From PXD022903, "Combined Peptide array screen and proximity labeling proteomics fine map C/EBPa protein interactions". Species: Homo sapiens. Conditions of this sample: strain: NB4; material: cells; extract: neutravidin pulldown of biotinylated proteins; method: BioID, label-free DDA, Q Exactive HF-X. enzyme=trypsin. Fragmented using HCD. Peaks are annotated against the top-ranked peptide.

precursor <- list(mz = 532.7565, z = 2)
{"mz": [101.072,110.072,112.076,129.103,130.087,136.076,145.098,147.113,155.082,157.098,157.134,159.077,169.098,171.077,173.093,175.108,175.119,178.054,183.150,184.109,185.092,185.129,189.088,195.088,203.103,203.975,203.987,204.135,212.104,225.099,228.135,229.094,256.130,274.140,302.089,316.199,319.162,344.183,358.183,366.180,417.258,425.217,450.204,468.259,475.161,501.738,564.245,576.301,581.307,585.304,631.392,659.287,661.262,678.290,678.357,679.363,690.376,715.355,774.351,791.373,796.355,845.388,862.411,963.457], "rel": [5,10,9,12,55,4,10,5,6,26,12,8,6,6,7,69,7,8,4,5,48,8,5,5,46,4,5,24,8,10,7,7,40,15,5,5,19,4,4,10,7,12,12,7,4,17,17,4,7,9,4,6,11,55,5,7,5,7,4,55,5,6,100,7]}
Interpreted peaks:
147.11: y1
204.14: y2
319.16: y3
450.20: y4
564.25: y5
678.29: y6
791.37: y7
862.41: y8
963.46: y9
203.10: b2
274.14: b3
129.10: y1-H2O
130.09: y1-NH3
661.26: y6-NH3
774.35: y7-NH3
845.39: y8-NH3
185.09: b2-H2O
256.13: b3-H2O
175.11: a2
145.10: internal TA-CO
155.08: internal TA-H2O
157.13: internal AL-CO
173.09: internal TA
185.13: internal AL
228.14: internal LN
229.09: internal NN
475.16: internal NNMD
Candidate: TTALNNMDGK (near certain, 99%)
Molecular formula: C42H73N13O17S; Precursor mass error: +1.5 ppm; Bond coverage: 9 of 9; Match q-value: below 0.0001; Taxon: Homo sapiens; Order taken from the database: none